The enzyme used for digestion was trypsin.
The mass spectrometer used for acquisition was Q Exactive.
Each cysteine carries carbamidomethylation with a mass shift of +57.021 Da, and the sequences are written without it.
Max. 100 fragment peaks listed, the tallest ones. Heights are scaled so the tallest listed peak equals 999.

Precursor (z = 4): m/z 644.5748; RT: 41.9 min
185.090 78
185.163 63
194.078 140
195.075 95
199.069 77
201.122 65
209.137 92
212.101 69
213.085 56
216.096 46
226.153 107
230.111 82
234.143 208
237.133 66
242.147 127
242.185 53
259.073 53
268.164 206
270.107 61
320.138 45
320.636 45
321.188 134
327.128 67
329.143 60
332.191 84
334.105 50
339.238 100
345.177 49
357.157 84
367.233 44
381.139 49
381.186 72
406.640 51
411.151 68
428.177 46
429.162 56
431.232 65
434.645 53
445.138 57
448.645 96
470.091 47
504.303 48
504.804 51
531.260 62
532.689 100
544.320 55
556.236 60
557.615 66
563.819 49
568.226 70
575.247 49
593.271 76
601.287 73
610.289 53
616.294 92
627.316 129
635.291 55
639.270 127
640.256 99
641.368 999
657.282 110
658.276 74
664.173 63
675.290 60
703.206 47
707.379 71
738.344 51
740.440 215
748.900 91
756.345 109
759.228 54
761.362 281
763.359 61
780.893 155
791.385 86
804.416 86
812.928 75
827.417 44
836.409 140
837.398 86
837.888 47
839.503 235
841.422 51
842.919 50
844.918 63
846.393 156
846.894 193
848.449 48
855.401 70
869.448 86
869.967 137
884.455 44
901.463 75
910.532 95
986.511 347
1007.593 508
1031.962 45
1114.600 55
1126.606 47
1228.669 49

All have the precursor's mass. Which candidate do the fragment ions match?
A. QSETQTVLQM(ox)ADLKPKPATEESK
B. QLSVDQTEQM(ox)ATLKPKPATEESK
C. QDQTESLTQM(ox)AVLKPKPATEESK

Candidate A.

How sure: 0.99
Annotated peaks: b2-NH3 at 199.069, b2 at 216.096, y2 at 234.143, b3-H2O at 327.128, M(ox)AD internal at 334.105, LKP internal at 339.238, y3-H2O at 345.177, y7²⁺ at 381.186, b4-H2O at 428.177, b4-NH3 at 429.162, b5-H2O at 556.236, y5 at 593.271, b6-H2O at 657.282, b6 at 675.290, y13²⁺ at 707.379, y14-CH4SO²⁺ at 748.900, b7-H2O at 756.345, y7 at 761.362, y14²⁺ at 780.893, y15-CH4SO²⁺ at 812.928, y15-NH3²⁺ at 836.409, y15²⁺ at 844.918, y16²⁺ at 901.463, y9 at 986.511, y10 at 1114.600